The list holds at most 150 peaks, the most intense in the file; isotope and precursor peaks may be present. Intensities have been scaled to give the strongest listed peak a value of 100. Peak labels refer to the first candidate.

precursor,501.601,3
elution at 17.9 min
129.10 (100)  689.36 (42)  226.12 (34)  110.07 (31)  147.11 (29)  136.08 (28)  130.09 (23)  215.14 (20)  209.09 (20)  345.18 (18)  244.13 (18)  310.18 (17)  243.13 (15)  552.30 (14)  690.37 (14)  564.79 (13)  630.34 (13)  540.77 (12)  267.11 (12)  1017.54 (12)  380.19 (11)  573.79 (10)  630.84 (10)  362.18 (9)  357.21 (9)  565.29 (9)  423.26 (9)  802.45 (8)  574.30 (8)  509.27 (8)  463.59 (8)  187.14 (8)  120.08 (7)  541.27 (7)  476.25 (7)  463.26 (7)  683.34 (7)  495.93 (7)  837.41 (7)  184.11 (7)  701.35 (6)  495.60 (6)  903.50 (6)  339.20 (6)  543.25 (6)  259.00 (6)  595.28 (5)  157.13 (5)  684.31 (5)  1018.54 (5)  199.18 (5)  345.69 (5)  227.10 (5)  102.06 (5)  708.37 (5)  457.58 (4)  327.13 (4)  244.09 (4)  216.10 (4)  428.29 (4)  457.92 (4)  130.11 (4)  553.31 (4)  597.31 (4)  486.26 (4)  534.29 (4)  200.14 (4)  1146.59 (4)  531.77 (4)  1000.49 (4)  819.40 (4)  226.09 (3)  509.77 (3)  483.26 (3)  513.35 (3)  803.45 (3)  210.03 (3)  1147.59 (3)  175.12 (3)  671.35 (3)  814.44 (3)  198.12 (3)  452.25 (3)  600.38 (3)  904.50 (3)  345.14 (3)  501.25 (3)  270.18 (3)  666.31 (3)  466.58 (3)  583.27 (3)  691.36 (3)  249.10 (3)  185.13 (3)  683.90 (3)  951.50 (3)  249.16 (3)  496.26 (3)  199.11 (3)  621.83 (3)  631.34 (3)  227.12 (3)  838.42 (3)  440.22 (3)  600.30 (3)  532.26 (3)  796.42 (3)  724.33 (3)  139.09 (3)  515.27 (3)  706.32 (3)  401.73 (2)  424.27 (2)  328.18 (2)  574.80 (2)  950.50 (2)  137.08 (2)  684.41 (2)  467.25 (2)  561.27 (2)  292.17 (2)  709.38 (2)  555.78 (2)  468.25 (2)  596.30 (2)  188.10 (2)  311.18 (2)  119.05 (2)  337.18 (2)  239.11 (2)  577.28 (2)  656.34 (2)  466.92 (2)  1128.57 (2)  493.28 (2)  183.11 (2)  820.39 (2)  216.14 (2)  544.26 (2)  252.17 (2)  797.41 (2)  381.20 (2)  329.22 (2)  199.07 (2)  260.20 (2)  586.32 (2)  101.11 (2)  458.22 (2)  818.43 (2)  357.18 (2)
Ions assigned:
147.11: y1
310.18: y2
423.26: y3
552.30: y4
689.36: y5
345.18: y5(2+)
802.45: y6
401.73: y6(2+)
903.50: y7
452.25: y7(2+)
1017.54: y8
509.27: y8(2+)
1146.59: y9
573.79: y9(2+)
630.34: y10(2+)
463.26: y11(3+)
244.13: b2
357.21: b3
486.26: b4
600.30: b5
701.35: b6
814.44: b7
951.50: b8
476.25: b8(2+)
540.77: b9(2+)
597.31: b10(2+)
129.10: y1-H2O
130.09: y1-NH3
292.17: y2-H2O
534.29: y4-H2O
671.35: y5-H2O
1128.57: y9-H2O
564.79: y9-H2O(2+)
621.83: y10-NH3(2+)
226.12: b2-H2O
227.10: b2-NH3
339.20: b3-H2O
583.27: b5-NH3
683.34: b6-H2O
796.42: b7-H2O
797.41: b7-NH3
467.25: b8-H2O(2+)
531.77: b9-H2O(2+)
329.22: a3
495.60: precursor-H2O(3+)
495.93: precursor-NH3(3+)
187.14: internal TI-CO
188.10: internal NT-CO
215.14: internal TI
216.10: internal NT
239.11: internal HE-CO
243.13: internal IE
244.09: internal EN
249.10: internal HE-H2O
267.11: internal HE
327.13: internal ENT-H2O
345.14: internal ENT
357.18: internal IEN
362.18: internal IHE-H2O
380.19: internal IHE
458.22: internal IENT
493.28: internal IHEL
543.25: internal HELY
101.11: immonium K
102.06: immonium E
110.07: immonium H
136.08: immonium Y
130.11: y1-H2O 13C
137.08: immonium Y 13C
216.14: internal TI 13C
227.12: b2-H2O 13C
311.18: y2 13C
345.69: y5(2+) 13C
381.20: internal IHE 13C
424.27: y3 13C
463.59: y11(3+) 13C
496.26: precursor-NH3(3+) 13C
509.77: y8(2+) 13C
532.26: b9-H2O(2+) 13C
541.27: b9(2+) 13C
544.26: internal HELY 13C
553.31: y4 13C
565.29: y9-H2O(2+) 13C
574.30: y9(2+) 13C
574.80: y9(2+) 13C2
630.84: y10(2+) 13C
631.34: y10(2+) 13C2
690.37: y5 13C
803.45: y6 13C
904.50: y7 13C
1018.54: y8 13C
1147.59: y9 13C
Peptide: DKIENTIHELYK
ID confidence: very strong, 99%
Lower-ranked matches: none close
Elemental formula: C67H107N17O22; Theoretical neutral mass: 1501.7777 Da; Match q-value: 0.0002; Protein: Osmiophilic body protein G377 (PF3D7_1250100, Q8I4T3); Residues: 1319-1330

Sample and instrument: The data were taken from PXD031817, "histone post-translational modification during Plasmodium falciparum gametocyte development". The sample comes from Plasmodium falciparum 3D7. Sample details: strain: 3D7; material: gametocytes; extract: acid-extracted histones, in-gel digest. Proteins were cut into peptides with trypsin. Instrument used: Q Exactive Plus.